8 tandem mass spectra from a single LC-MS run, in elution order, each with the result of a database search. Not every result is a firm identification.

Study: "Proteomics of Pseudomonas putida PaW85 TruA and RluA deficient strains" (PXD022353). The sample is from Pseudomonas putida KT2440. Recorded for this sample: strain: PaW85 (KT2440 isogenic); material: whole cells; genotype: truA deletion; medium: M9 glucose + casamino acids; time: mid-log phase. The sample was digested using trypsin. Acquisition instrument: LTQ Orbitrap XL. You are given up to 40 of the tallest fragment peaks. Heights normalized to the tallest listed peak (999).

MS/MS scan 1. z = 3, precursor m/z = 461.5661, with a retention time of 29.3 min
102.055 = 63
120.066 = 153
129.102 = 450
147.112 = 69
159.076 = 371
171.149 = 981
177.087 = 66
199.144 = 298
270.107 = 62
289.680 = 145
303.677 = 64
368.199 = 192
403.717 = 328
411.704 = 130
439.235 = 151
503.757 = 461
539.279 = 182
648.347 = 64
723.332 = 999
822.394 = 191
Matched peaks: 120.066 -> y1 +T | 177.087 -> y2 +G | 303.677 -> b5++ | 368.199 -> b6++ +E | 403.717 -> b7++ +A | 439.235 -> b8++ +A | 503.757 -> b9++ +E | 539.279 -> b10++ +A | 102.055 -> y1-H2O | 159.076 -> y2-H2O
Interpretation: LRQAHEAAEAQGT selected as M+1 (firm, 99%)
Share of listed intensity explained: 37% | Cleavages seen: 8 of 12 | Neutral mass: 1381.676 Da (M+1 peak)

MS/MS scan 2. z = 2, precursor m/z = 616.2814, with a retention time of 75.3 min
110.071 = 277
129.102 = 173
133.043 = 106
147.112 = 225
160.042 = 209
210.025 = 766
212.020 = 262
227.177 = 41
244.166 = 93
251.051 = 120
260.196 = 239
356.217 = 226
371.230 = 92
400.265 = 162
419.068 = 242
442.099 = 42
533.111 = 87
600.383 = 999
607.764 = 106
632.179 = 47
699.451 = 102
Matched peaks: 147.112 -> y1 +K | 244.166 -> y2 +P | 400.265 -> y3 +R | 600.383 -> y5 +SI | 699.451 -> y6 +V | 419.068 -> b3 +C(pyrocam)DC(cam) | 533.111 -> b4 +N | 632.179 -> b5 +V | 129.102 -> y1-H2O | 607.764 -> precursor-NH3++ | 133.043 -> immonium C(cam)
Interpretation: C(pyrocam)DC(cam)NVSIRPK (fair, 75%)
Neutral mass: 1230.548 Da

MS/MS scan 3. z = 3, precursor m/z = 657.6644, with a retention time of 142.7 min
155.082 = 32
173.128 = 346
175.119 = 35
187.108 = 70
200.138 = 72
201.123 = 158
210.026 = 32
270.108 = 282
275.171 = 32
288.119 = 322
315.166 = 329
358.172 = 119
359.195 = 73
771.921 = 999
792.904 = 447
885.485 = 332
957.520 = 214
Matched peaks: no assignments
Interpretation: no peptide assigned
Neutral mass: 1969.971 Da

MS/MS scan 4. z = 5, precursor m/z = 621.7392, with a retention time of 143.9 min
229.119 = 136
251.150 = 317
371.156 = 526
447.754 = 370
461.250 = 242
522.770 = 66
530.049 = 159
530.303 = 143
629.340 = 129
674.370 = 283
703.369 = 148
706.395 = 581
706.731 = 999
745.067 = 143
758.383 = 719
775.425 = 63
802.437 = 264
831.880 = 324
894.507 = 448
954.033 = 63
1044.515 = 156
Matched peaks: 894.507 -> y9 | 447.754 -> y9++ | 954.033 -> y18++ | 706.395 -> y20+++ +PI | 461.250 -> b5 | 629.340 -> b7 +PA | 758.383 -> b8 +E | 229.119 -> int. ID | 706.731 -> y20+++ M+1
Interpretation: GKGFAPAEIDPIGYHAITKLEPADKPAAPK selected as M+2 (tentative, 60%)
Neutral mass: 3103.660 Da (M+2 peak)

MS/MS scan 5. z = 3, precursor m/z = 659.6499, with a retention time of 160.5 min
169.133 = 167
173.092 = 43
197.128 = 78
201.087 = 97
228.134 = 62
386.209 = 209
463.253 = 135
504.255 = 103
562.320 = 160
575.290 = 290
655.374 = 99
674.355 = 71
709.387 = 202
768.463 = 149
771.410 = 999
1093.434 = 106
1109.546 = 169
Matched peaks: 504.255 -> y5 | 575.290 -> y6 +A | 674.355 -> y7 +V | 771.410 -> y8 +P | 386.209 -> y8++ | 201.087 -> b2 +AE | 173.092 -> a2 | 169.133 -> int. PV-CO | 197.128 -> int. PV | 228.134 -> int. VAG
Interpretation: AEFAPM(ox)GMGNAIPVAGSQGR (fair, 70%); alternatively AEFSPMGMGNAIPVAGSQGR (speculative, 20%)
Neutral mass: 1975.928 Da

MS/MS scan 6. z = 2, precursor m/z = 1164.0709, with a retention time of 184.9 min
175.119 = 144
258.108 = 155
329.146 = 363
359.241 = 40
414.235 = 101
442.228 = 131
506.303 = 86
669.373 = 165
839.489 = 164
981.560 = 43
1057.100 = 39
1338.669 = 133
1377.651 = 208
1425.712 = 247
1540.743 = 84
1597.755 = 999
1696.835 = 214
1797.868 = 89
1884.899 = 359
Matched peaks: 175.119 -> y1 +R | 359.241 -> y3 +AI | 506.303 -> y4 +F | 669.373 -> y5 +Y | 839.489 -> y7 +GL | 981.560 -> y9 +AA | 1338.669 -> y13 | 1425.712 -> y14 +S | 1540.743 -> y15 +D | 1597.755 -> y16 +G | 1696.835 -> y17 +V | 1797.868 -> y18 +T | 1884.899 -> y19 +S | 258.108 -> b3 +AGE | 329.146 -> b4 +A | 442.228 -> b5 +I | 414.235 -> a5
Interpretation: AGEAISTVGDSGGQDAAGLYFAIR selected as M+1 (firm, 99%)
Share of listed intensity explained: 93% | Cleavages seen: 15 of 23 | Neutral mass: 2326.127 Da (M+1 peak)

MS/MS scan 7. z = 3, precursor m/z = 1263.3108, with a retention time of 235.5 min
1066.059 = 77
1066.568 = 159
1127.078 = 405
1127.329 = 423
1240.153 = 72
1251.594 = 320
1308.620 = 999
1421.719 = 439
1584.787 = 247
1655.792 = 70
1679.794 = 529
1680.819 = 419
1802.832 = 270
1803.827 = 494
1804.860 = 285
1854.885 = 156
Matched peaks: 1251.594 -> y12 | 1308.620 -> y13 +G | 1421.719 -> y14 +L | 1584.787 -> y15 +Y | 1655.792 -> y16 +A | 1066.568 -> b18++ | 1240.153 -> b21++ +AYL
Interpretation: LFREIM(ox)SSC(cam)LALEQPLKVAYLGPEGTFTQAAAMK selected as M+1 (tentative, 60%)
Neutral mass: 3786.911 Da (M+1 peak)

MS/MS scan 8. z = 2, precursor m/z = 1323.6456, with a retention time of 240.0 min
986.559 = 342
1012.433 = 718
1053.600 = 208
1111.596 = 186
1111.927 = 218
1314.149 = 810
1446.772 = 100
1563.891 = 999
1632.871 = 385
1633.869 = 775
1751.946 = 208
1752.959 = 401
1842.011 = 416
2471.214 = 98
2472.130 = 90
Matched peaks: 986.559 -> y10 | 1446.772 -> y14 | 1632.871 -> y16 +GE | 1012.433 -> b8 | 1314.149 -> precursor-NH3++ | 1633.869 -> y16 M+1
Interpretation: MNAFNYRDGELFAEGVALSAIAER selected as M+2 (tentative, 60%)
Neutral mass: 2645.277 Da (M+2 peak)